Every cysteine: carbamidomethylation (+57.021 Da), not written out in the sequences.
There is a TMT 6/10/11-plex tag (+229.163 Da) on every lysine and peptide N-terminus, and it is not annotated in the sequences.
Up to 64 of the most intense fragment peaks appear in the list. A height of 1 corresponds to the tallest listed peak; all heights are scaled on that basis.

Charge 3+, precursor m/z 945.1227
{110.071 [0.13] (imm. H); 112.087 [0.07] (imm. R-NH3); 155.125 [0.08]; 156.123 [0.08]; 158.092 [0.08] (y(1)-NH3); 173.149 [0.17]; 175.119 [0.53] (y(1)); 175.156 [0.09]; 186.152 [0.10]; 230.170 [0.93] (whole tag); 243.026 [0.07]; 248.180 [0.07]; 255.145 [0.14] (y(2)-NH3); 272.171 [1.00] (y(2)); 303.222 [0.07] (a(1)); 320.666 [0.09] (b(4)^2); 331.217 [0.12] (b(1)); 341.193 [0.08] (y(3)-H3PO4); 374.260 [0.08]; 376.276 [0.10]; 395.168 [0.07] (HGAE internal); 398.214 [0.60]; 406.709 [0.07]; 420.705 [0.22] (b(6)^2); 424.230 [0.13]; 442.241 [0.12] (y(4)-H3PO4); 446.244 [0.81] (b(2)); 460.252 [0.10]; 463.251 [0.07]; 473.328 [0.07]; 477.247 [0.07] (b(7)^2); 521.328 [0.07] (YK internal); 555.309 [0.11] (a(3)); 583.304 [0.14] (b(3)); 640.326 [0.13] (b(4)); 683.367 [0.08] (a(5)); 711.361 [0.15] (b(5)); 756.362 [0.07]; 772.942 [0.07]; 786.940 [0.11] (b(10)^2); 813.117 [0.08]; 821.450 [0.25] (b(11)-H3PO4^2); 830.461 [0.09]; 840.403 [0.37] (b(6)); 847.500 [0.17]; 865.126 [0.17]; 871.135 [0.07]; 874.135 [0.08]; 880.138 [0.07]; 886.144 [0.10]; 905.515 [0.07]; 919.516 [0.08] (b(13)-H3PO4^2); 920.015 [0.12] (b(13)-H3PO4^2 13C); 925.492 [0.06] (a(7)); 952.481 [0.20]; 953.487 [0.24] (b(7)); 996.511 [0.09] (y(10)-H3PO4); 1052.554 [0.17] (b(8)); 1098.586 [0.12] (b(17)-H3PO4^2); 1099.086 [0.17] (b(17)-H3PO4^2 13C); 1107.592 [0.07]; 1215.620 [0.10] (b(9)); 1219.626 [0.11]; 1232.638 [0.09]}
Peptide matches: {"TDHGAEIVYKS[Phospho]PVVSGDTS[Phospho]PR": "95%"}
Mods: phosphorylation on S11 and phosphorylation on S19
Molecular formula: C111[13C]8H193N29[15N]2O44P2
Theoretical neutral mass: 2832.3502 Da
Precursor error: -1.4 ppm
Bonds covered: 12 of 20

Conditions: Species sampled: Homo sapiens. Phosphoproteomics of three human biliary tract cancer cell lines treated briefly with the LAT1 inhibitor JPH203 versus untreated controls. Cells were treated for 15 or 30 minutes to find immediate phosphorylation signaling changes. Cleavage enzyme: trypsin. Spectra were acquired on Q Exactive.